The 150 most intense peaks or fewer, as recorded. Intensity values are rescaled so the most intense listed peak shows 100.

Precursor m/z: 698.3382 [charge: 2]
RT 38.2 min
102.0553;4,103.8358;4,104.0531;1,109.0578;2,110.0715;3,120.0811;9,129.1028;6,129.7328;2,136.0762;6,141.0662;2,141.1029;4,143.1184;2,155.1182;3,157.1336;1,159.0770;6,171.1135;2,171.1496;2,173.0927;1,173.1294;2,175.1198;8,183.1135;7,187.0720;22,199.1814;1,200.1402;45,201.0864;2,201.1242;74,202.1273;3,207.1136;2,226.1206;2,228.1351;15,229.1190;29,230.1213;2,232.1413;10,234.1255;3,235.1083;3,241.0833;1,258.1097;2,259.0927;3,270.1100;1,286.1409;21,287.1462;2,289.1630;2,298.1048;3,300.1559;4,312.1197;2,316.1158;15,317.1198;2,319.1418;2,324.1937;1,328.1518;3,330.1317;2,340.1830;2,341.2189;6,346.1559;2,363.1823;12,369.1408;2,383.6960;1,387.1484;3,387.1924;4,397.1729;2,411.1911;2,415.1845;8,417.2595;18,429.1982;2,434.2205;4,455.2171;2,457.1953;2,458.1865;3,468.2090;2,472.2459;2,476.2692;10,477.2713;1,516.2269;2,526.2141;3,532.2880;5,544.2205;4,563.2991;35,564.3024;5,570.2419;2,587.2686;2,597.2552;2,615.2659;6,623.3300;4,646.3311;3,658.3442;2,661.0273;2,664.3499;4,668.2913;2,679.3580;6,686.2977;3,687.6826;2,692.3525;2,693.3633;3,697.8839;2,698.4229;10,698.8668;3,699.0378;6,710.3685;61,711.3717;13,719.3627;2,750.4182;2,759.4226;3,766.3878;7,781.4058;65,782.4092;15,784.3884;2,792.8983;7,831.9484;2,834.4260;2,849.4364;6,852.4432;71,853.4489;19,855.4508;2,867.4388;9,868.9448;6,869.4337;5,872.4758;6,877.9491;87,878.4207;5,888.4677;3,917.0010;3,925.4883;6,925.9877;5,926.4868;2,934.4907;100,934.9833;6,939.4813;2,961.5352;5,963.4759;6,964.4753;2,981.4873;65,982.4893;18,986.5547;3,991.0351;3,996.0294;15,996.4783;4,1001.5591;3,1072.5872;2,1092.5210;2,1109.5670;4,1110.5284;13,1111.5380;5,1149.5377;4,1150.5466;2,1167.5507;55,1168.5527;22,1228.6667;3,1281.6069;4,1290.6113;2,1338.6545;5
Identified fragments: {"102.0553": "imm. E", "104.0531": "imm. M", "120.0811": "imm. F", "143.1184": "int. LG-CO", "159.0770": "int. GE-CO", "171.1135": "int. LG", "173.0927": "int. EA-CO", "175.1198": "y1", "187.0720": "int. GE", "201.0864": "int. EA", "201.1242": "a2", "202.1273": "a2 isotope", "207.1136": "int. FS-CO", "229.1190": "b2", "230.1213": "b2 isotope", "232.1413": "y2", "235.1083": "int. FS", "241.0833": "int. EE-H2O", "259.0927": "int. EE", "286.1409": "b3", "287.1462": "b3 isotope", "298.1048": "int. GEE-H2O", "300.1559": "int. LGE", "312.1197": "int. EEA-H2O", "316.1158": "int. GEE", "317.1198": "int. GEE isotope", "330.1317": "int. EEA", "346.1559": "y3-NH3", "363.1823": "y3", "397.1729": "b4-H2O", "415.1845": "b4", "429.1982": "int. LGEE", "476.2692": "y4", "477.2713": "y4 isotope", "526.2141": "b5-H2O", "563.2991": "y5", "564.3024": "y5 isotope", "587.2686": "a6", "597.2552": "b6-H2O", "615.2659": "b6", "668.2913": "b7-H2O", "686.2977": "b7", "692.3525": "y6-H2O", "710.3685": "y6", "711.3717": "y6 isotope", "781.4058": "y7", "782.4092": "y7 isotope", "834.4260": "y8-H2O", "852.4432": "y8", "853.4489": "y8 isotope", "963.4759": "y9-H2O", "964.4753": "y9-H2O isotope", "981.4873": "y9", "982.4893": "y9 isotope", "1092.5210": "y10-H2O", "1110.5284": "y10", "1111.5380": "y10 isotope", "1149.5377": "y11-H2O", "1150.5466": "y11-H2O isotope", "1167.5507": "y11", "1168.5527": "y11 isotope"}
Sequence: DLGEEAAFSLMGR
Reliability: 99%
Precursor mass error: +8.5 ppm
Backbone bonds with an ion: 11 of 12
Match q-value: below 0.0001
Protein match: Periplasmic [NiFe] hydrogenase large subunit (hysA, Q72AS3)
Position in protein: 362-374
Taxon: Nitratidesulfovibrio vulgaris
Precursor neutral mass: 1394.662 Da
Another precursor seems to contribute: NLLGLFRGDLETSFDKGGR (3+, m/z 699.04): b2 228.1351, y3 289.1630, b3 341.2189, y4 417.2595, y5 532.2880, y6 679.3580, y7 766.3878, y8 867.4388, y9 996.4783, y10 1109.5670, b11 1228.6667, y12 1281.6069

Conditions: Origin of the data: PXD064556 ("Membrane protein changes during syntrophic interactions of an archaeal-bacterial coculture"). The study covers Nitratidesulfovibrio vulgaris str. Hildenborough and Methanococcus maripaludis S2. Sample conditions: material: whole cells; medium: CCMA medium, anaerobic, 37 °C; time: stationary phase. Protein digestion was performed with trypsin. Data were collected with HCD fragmentation on Orbitrap Exploris 480.